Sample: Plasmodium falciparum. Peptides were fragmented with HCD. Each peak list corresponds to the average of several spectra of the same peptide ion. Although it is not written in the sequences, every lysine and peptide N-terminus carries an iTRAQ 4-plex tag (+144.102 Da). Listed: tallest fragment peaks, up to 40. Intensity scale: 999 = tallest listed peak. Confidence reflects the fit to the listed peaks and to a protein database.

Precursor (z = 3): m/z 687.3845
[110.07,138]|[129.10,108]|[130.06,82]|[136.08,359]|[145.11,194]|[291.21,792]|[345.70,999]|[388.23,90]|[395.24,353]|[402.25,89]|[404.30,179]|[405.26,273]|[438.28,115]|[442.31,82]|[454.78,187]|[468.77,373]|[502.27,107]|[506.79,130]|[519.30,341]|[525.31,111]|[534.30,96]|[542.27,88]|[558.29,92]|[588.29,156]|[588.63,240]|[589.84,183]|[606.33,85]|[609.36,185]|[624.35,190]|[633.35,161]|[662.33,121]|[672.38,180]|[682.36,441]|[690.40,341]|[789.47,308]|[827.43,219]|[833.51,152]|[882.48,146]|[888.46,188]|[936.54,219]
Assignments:
345.70 b4^2+
291.21 y1
682.36 y4
468.77 b6^2+
136.08 imm. Y
395.24 b5^2+
519.30 y3
690.40 b4
789.47 b5
405.26 y2
936.54 b6
145.11 tag ion
624.35 b9-H2O^2+
589.84 b8^2+
633.35 b9^2+
882.48 y6
525.31 b7^2+
502.27 y3-NH3
388.23 y2-NH3
Possible sequences:
- KSADVFIESLYNNK, 99%
Molecular formula: C85[13C]9H150N21[15N]3O27
Calculated mass: 2059.1315 Da
Share of listed intensity explained: 67%
Residues whose order the peaks leave open: K1-D4